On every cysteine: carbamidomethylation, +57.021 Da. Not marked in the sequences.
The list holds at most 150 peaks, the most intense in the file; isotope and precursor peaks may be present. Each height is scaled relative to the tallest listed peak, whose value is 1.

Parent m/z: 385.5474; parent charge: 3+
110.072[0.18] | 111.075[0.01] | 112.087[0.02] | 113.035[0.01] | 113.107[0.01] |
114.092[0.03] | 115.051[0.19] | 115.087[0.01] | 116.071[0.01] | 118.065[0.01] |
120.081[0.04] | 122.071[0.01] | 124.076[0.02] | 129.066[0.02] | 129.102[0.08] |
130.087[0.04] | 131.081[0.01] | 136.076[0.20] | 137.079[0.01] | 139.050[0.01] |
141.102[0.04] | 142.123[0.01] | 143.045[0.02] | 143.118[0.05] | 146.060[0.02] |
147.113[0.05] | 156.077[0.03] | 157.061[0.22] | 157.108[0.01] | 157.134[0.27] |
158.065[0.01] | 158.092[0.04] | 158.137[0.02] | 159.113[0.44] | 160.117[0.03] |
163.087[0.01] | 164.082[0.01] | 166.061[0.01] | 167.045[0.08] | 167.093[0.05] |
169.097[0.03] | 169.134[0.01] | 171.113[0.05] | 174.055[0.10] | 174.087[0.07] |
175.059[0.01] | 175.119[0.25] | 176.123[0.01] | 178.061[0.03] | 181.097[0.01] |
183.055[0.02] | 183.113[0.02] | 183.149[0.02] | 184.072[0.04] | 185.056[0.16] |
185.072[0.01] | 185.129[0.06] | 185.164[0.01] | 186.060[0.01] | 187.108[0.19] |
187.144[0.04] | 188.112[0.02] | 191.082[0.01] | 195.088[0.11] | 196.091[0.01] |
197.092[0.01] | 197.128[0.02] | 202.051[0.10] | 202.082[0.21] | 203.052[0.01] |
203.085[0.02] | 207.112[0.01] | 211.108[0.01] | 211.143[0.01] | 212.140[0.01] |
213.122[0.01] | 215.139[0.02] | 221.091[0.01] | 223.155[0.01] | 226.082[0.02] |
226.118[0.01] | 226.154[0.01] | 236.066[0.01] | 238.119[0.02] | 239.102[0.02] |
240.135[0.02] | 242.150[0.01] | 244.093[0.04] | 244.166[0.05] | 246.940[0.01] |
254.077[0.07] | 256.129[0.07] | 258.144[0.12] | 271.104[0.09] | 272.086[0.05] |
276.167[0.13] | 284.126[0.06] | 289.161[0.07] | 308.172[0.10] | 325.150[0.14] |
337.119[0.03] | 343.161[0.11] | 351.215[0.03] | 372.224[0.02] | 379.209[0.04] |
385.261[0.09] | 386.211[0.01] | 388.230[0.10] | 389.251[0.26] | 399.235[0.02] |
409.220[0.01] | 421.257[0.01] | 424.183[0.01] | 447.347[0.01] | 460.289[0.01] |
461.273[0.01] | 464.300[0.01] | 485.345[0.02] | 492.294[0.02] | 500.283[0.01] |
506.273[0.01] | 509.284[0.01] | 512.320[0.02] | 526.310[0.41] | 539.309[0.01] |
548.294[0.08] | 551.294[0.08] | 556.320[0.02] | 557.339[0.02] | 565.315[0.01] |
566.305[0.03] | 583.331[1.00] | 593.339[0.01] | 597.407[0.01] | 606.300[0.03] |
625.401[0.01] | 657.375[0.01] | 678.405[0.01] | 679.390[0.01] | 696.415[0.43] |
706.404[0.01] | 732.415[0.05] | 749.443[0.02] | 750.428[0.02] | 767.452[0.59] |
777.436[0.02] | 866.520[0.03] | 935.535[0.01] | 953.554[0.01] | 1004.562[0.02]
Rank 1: SNSVALGHLTR
Match confidence: 0.99
Close rivals: none found
Chemical formula: C48H83N17O16; Precursor error: +0.0 ppm; Matched intensity: 65%; Measured neutral mass: 1153.620 Da
Ions assigned: y5+ (583.331); y7+ (767.452); internal-SV-CO (159.113); y6+ (696.415); y4+ (526.310); internal-AL-CO (157.134); y3+ (389.251); y1+ (175.119); b2+ (202.082); internal-SV (187.108); immonium H (110.072); b2-NH3+ (185.056); y2+ (276.167); internal-SVA (258.144); internal-GH (195.088); internal-LGH (308.172); b3-H2O+ (271.104); a2+ (174.087); internal-AL (185.129); b3-NH3+ (272.086); internal-VA (171.113); internal-VA-CO (143.118); internal-GH-CO (167.093); internal-ALGH (379.209); y1-NH3+ (158.092); b2-H2O+ (184.072); internal-LT-CO (187.144); y5-NH3+ (566.305); y8+ (866.520); internal-SV-CO iso1 (160.117); internal-SV-H2O (169.097); internal-AL-CO iso1 (158.137); internal-LT (215.139); y7-NH3+ (750.428); internal-SVA-H2O (240.135); immonium R-NH3 (112.087); b2+ iso1 (203.085); y7-H2O+ (749.443); y3-NH3+ (372.224); internal-SV iso1 (188.112); internal-LT-H2O (197.128); y4-NH3+ (509.284); y1+ iso1 (176.123); y9+ (953.554); internal-LGHL (421.257); y6-H2O+ (678.405); internal-GHLT (409.220); y6-NH3+ (679.390); internal-ALG (242.150); immonium H iso1 (111.075); internal-GH iso1 (196.091); y9-H2O+ (935.535); y1-H2O+ (157.108)

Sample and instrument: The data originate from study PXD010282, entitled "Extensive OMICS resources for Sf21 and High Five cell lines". Species in the dataset: Spodoptera frugiperda and Trichoplusia ni. Sample details: strain: Sf21; material: cells; extract: tryptic peptides, high pH reversed-phase prefractionated; method: MaxQuant Andromeda peak list, HCD FTMS. Cleavage enzyme: trypsin. The peak lists were processed by MaxQuant, which moves fragments of known charge to their 1+ m/z.